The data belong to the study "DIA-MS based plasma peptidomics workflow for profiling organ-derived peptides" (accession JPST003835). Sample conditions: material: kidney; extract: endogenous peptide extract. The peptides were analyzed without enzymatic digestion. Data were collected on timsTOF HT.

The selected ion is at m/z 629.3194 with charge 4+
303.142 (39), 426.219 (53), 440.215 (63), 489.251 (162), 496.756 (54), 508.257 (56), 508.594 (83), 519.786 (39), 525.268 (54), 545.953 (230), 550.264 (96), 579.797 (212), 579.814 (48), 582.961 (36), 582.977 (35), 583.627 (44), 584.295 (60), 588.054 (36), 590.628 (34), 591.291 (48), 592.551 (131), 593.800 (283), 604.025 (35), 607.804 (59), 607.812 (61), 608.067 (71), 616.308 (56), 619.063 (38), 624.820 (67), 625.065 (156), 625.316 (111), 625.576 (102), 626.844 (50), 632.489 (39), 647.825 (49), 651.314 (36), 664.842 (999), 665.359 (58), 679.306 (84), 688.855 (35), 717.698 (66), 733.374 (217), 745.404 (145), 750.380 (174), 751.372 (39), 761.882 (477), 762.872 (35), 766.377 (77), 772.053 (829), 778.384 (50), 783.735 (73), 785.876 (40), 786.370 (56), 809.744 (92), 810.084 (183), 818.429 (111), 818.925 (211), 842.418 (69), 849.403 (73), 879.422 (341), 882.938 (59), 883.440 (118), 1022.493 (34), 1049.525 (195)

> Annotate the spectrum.
y5+ = 745.404, y10++ = 664.842, y11++ = 733.374, y11+++ = 489.251, y12++ = 761.882, y12+++ = 508.257, y13++ = 818.429, y13+++ = 545.953, y14++ = 882.938, y17+++ = 717.698, y18+++ = 772.053, y19+++ = 809.744, b6+ = 750.380, b7+ = 879.422, b7++ = 440.215, b8++ = 496.756, b9+ = 1049.525, b9++ = 525.268, b10++ = 593.800, b15+++ = 590.628, b19+++ = 783.735, y6-H2O+ = 842.418, y9-NH3++ = 607.804, precursor-H2O++++ = 624.820, precursor-NH3++++ = 625.065, int. YRTE = 550.264, y12+++ iso1 = 508.594, precursor-NH3++++ iso1 = 625.316, y19+++ iso1 = 810.084, y13++ iso1 = 818.925, y14++ iso1 = 883.440

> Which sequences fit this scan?
SLYRTEELGHPRSQDYRLFF, secure, 99%